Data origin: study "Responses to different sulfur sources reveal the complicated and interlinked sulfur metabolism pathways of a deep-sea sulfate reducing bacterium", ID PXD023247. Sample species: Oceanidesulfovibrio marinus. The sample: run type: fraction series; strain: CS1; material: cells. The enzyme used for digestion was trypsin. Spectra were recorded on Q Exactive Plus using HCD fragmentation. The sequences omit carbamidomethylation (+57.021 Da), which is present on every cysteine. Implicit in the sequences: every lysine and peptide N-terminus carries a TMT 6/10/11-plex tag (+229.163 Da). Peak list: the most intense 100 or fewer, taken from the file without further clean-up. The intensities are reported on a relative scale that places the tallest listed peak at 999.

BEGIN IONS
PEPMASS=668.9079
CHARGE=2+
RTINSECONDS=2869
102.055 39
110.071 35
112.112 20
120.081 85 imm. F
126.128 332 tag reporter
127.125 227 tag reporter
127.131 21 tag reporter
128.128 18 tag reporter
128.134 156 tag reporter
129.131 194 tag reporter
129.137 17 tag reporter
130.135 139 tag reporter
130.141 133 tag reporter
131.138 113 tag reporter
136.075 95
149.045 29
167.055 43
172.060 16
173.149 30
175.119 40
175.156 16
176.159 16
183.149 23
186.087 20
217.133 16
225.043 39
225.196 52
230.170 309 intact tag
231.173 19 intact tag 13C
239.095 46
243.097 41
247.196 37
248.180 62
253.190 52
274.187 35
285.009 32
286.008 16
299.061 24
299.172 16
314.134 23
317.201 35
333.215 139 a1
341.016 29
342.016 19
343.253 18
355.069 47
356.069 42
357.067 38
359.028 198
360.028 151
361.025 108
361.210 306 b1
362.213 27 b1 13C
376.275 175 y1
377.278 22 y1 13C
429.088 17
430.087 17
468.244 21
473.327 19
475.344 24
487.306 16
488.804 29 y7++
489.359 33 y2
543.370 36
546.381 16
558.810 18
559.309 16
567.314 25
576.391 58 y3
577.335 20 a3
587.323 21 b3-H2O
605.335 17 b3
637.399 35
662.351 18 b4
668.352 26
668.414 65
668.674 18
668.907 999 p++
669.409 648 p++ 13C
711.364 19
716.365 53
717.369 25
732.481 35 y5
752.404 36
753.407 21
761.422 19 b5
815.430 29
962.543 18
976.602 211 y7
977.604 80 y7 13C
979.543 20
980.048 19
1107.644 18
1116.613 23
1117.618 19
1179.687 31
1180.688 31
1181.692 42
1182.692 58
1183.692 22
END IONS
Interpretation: MPFGVSLK, 0.99
PTMs: only the fixed ones
Chemical formula: C57[13C]8H107N11[15N]2O14S
Monoisotopic mass: 1335.7990 Da
Error: +1.7 ppm
Backbone bonds with an ion: 6 of 7
Protein: pre-crRNA processing endonuclease (cas5c, A0ABX6NI09)
Organism: Oceanidesulfovibrio marinus
Measured neutral mass: 1335.801 Da
Residues whose order the peaks leave open: P2-F3